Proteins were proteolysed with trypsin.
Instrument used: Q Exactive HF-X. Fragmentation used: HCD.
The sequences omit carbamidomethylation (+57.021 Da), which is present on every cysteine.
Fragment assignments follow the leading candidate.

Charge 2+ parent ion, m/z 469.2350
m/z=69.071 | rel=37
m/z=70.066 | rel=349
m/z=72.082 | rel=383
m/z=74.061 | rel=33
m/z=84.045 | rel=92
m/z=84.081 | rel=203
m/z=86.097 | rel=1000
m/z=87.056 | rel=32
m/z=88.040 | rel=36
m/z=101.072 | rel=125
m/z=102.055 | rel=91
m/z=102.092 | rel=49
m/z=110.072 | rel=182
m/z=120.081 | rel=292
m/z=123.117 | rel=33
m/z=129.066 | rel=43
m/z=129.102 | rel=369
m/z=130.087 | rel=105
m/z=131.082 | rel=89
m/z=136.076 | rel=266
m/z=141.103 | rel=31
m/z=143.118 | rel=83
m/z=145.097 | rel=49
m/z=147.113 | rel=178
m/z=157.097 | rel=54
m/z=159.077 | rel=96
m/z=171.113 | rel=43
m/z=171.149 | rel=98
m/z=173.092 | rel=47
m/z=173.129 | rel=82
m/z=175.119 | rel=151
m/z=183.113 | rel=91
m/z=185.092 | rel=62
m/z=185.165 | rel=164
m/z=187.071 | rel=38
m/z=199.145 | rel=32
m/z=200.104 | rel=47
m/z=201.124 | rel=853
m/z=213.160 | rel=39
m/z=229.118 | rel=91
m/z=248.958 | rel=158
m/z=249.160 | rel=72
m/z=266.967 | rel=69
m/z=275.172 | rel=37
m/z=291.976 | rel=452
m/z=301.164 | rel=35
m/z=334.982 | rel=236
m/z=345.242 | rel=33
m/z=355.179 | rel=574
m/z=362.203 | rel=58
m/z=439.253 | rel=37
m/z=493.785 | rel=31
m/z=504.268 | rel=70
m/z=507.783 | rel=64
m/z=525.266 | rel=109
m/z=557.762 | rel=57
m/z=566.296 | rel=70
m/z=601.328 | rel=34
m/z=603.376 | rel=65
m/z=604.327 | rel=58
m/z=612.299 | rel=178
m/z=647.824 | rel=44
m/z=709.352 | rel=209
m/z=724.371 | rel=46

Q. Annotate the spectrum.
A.
- 70.066: imm. P
- 84.081: imm. K-17
- 86.097: imm. L/I
- 88.040: a1
- 101.072: int GA-28
- 129.066: int GA
- 129.102: y1-18
- 130.087: y1-17
- 136.076: imm. Y
- 147.113: y1
- 157.097: int PS-28
- 173.092: y4-17^2
- 185.092: int PS
- 201.124: a2
- 229.118: b2
- 275.172: y3
- 355.179: y7^2
- 362.203: y4
- 525.266: y5
- 612.299: y6
- 709.352: y7

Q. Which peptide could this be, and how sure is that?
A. DLPSYSGAK
How sure: 99%

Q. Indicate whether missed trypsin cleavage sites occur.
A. The peptide contains none.

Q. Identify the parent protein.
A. Catalase is an enzyme, present in all aerobic cells, that decomposes hydrogen peroxide to molecular (CAT, D8LN39), residues 494 to 502.

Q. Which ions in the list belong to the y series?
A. y1, y3, y4, y5, y6 and y7.